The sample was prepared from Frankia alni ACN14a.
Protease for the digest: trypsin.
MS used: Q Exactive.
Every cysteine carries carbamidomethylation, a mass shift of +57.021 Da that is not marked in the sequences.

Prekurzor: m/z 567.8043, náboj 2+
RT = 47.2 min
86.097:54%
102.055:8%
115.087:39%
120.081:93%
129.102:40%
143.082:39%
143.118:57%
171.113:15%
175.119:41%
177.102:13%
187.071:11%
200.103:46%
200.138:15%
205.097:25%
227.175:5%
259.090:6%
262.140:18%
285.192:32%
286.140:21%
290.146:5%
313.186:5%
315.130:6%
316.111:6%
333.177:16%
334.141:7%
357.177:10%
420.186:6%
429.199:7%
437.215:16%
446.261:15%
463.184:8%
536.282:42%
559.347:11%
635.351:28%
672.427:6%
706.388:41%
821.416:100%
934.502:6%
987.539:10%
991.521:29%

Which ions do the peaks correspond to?
imm(L/I) 86.10; imm(E) 102.06; imm(F) 120.08; a2 177.10; b2 205.10; y2 262.14; int(GEE) 316.11; y3 333.18; b3 334.14; int(GEEI) 429.20; y4 446.26; b4 463.18; y5 559.35; y6 672.43; y9 987.54

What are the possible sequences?
FGEEIILAKD
Est. probability: 0.99
Likely also present: AAGIDAVVFDR (2+, m/z 567.30): b2 143.08; y1 175.12; b3 200.10; y2 290.15; b4 313.19; y3 437.22; y4 536.28; y5 635.35; y6 706.39; y7 821.42; y8 934.50; y9 991.52